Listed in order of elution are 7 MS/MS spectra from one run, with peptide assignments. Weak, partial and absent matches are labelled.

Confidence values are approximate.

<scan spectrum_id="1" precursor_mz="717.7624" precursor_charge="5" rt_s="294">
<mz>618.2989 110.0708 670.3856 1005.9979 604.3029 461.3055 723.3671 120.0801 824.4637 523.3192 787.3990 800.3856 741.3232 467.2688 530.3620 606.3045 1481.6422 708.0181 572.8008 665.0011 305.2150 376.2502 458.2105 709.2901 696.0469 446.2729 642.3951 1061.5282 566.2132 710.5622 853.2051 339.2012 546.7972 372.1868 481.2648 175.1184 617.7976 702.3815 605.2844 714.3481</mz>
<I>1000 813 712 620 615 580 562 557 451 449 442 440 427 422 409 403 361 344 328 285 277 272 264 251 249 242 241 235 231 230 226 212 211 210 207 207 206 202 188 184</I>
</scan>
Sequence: [+304.2071]-AFFPGHGGC[+57.0215]PLQPK[+304.2071]PEGPGEDGHC[+57.0215]ATVR as its M+1 isotope
Probability: 0.99
Alternative assignments: -
Explained intensity: 69%
Cleavages seen: 15 of 27
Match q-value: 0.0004
Organism: Homo sapiens
Identified fragments:
110.0708: H immonium
120.0801: F immonium
175.1184: y1
305.2150: tag ion
339.2012: internal PLQ
372.1868: y6²⁺
376.2502: b1
446.2729: y4
458.2105: y8²⁺
481.2648: b6²⁺
523.3192: b2
530.3620: internal PK[+304.2071]
566.2132: internal PGHGGC[+57.0215]
606.3045: y5
618.2989: b9²⁺
642.3951: a3
670.3856: b3
723.3671: b11²⁺
741.3232: y14²⁺
787.3990: b12²⁺
800.3856: y7
824.4637: b5
1005.9979: y16²⁺
1061.5282: y17-NH3²⁺
1481.6422: y14

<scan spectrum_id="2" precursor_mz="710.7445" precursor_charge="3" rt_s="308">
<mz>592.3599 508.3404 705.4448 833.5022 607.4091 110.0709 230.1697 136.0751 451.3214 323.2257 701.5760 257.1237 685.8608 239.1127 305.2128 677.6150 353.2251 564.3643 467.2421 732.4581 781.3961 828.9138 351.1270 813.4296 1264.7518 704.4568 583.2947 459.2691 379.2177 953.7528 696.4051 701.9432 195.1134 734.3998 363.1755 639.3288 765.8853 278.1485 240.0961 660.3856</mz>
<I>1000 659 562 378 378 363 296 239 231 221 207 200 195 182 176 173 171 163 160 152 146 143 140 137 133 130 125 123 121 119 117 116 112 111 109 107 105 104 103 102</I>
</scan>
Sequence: [+304.2071]-STVLQQQYN[+0.9840]RVGK[+304.2071]
Probability: 0.55
Alternative assignments: [+304.2071]-STVLQQQ[+0.9840]YNRVGK[+304.2071] 0.20; [+304.2071]-STVLQQ[+0.9840]QYNRVGK[+304.2071] 0.15
Organism: Homo sapiens
Identified fragments for the leading candidate:
136.0751: Y immonium
257.1237: internal QQ
305.2128: tag ion
451.3214: y1
508.3404: y2
564.3643: a3
592.3599: b3
607.4091: y3
705.4448: b4
833.5022: b5

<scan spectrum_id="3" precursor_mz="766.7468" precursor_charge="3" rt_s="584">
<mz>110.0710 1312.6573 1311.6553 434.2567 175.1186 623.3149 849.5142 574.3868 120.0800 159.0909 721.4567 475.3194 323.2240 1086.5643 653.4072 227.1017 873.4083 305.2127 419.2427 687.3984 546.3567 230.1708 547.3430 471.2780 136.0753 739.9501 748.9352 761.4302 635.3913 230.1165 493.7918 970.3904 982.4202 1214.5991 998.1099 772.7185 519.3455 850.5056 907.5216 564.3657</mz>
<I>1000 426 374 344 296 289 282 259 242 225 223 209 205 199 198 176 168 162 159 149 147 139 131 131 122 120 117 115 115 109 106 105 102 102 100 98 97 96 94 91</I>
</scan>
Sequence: [+304.2071]-GIVFQHPEIVAHMDLMR as its M+1 isotope
Probability: 0.99
Alternative assignments: -
Explained intensity: 53%
Cleavages seen: 9 of 16
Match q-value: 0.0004
Organism: Homo sapiens
Identified fragments:
110.0710: H immonium
120.0800: F immonium
175.1186: y1
227.1017: internal PE
305.2127: tag ion
419.2427: y3
475.3194: b2
493.7918: b6²⁺
574.3868: b3
721.4567: b4
849.5142: b5
873.4083: y7
1214.5991: y10
1311.6553: y11
1312.6573: y11 13C

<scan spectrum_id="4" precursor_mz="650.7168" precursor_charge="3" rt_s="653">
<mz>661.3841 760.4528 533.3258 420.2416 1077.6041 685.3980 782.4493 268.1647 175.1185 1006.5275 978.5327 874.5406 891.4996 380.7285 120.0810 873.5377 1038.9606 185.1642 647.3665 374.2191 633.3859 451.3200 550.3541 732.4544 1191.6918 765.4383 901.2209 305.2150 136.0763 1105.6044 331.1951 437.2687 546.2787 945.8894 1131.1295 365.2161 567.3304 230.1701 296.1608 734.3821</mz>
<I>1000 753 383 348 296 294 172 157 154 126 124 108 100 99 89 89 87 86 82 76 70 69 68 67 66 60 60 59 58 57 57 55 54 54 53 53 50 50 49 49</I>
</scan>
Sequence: [+304.2071]-DIQVIVN[-17.0265]VPPTIQAR
Probability: 0.75
Alternative assignments: -
Identified fragments:
175.1185: y1
296.1608: internal VN[-17.0265]V
305.2150: tag ion
374.2191: y3
420.2416: b1
533.3258: b2
633.3859: a3
661.3841: b3
685.3980: y6
732.4544: a4
760.4528: b4
782.4493: y7
873.5377: b5
978.5327: y9
1077.6041: y10

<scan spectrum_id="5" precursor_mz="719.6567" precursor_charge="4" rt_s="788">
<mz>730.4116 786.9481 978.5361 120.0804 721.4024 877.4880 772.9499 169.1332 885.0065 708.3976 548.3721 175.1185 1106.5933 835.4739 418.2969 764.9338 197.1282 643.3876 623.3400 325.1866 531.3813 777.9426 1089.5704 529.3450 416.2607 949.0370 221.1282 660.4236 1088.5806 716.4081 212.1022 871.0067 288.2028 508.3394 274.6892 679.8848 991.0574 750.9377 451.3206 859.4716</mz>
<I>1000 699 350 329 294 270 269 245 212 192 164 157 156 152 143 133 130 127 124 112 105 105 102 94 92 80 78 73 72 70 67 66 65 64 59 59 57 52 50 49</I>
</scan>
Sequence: [+304.2071]-LLEGEENRITIPVQTFSNLQIR as its M+1 isotope
Probability: 0.99
Alternative assignments: -
Explained intensity: 68%
Cleavages seen: 17 of 21
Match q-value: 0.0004
Organism: Homo sapiens
Identified fragments:
120.0804: F immonium
169.1332: internal PV-CO
175.1185: y1
197.1282: internal PV
288.2028: y2
325.1866: internal PVQ
416.2607: y3
418.2969: b1
529.3450: y4
531.3813: b2
623.3400: b8²⁺
643.3876: y5
660.4236: b3
679.8848: b9²⁺
708.3976: y12²⁺
721.4024: b10-H2O²⁺
777.9426: b11-H2O²⁺
786.9481: b11²⁺
835.4739: b12²⁺
859.4716: y7-H2O
877.4880: y7
885.0065: b13²⁺
949.0370: b14²⁺
978.5361: y8
1088.5806: y9-H2O
1089.5704: b7
1106.5933: y9

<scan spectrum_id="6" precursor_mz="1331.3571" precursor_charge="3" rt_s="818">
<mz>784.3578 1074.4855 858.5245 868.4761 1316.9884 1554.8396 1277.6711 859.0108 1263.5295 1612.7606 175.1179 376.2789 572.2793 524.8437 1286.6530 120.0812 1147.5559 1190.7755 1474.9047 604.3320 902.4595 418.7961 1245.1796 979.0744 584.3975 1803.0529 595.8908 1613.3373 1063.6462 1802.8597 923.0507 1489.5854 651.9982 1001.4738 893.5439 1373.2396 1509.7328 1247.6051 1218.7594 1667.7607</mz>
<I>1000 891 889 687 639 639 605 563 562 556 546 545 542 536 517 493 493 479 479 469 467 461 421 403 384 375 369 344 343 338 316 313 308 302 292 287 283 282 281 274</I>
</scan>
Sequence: [+304.2071]-K[+304.2071]VPDGLPSALEQLYMEHNNVYTVPDSYFR as its M+1 isotope
Probability: 0.90
Alternative assignments: -
Explained intensity: 42%
Cleavages seen: 12 of 28
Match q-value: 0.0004
Organism: Homo sapiens
Identified fragments:
120.0812: F immonium
175.1179: y1
418.7961: b2²⁺
524.8437: b4²⁺
572.2793: y4
784.3578: y6
858.5245: b11²⁺
979.0744: b13²⁺
1074.4855: y17²⁺
1147.5559: y9
1190.7755: a6
1218.7594: b6
1373.2396: b19²⁺
1554.8396: b22²⁺

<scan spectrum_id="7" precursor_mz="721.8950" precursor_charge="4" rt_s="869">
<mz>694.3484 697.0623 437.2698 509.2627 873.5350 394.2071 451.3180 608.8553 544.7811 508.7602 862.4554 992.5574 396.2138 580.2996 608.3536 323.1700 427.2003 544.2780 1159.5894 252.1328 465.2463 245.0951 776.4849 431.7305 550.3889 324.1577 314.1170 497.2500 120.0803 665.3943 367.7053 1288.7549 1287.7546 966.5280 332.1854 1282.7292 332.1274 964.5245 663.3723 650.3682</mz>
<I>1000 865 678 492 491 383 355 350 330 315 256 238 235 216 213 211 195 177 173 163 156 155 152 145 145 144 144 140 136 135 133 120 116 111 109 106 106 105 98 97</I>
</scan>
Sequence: [+304.2071]-GTEAAGAMFLEAIPM[+15.9949]SIPPEVK[+304.2071] as its M+1 isotope
Probability: 0.60
Alternative assignments: [+304.2071]-GTEAAGAM[+15.9949]FLEAIPMSIPPEVK[+304.2071] as its M+1 isotope 0.25; [+304.2071]-GTEAAGAMFLEAIP[+15.9949]MSIPPEVK[+304.2071] as its M+1 isotope 0.05
Too few site-determining ions to place the modification firmly.
Organism: Homo sapiens
Identified fragments for the leading candidate:
120.0803: F immonium
314.1170: internal PM[+15.9949]S-H2O
324.1577: internal PPE
332.1274: internal PM[+15.9949]S
437.2698: y5²⁺
451.3180: y1
550.3889: y2
650.3682: y9-H2O²⁺
663.3723: b4
776.4849: y4
862.4554: b7
873.5350: y5

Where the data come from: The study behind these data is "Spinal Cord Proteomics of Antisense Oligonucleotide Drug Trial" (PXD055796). The sample was sourced from Homo sapiens. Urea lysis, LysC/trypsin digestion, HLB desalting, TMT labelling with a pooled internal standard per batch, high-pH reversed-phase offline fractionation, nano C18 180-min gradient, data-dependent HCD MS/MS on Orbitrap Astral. Recorded for this sample: run type: fraction series; material: spinal cord tissue; extract: high-pH reversed-phase peptide fraction; fraction: 06. The enzyme used for digestion was trypsin. The fragmentation method was HCD, and the measurements were made on Orbitrap Astral.